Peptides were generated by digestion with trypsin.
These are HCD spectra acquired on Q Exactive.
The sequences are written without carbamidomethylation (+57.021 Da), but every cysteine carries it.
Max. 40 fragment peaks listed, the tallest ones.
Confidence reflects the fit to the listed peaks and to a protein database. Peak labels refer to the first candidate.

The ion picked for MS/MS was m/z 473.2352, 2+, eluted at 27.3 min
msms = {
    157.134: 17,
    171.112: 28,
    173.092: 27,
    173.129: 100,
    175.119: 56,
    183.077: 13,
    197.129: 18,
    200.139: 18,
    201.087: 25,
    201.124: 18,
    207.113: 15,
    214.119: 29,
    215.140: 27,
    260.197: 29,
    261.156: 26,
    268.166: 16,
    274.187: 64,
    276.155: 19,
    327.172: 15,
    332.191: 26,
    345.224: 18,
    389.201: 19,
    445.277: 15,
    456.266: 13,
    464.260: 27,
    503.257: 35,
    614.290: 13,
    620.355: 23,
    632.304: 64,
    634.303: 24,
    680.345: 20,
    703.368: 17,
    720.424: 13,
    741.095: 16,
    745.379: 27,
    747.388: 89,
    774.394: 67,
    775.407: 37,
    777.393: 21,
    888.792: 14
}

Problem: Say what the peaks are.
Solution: 175.119 (y1), 274.187 (y2), 503.257 (y4), 632.304 (y5), 745.379 (y6), 201.087 (b2), 614.290 (y5-H2O), 183.077 (b2-H2O), 173.092 (a2)

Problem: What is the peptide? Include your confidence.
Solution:
1) EAIENDVR (prob. 99%)

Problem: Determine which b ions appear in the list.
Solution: b2.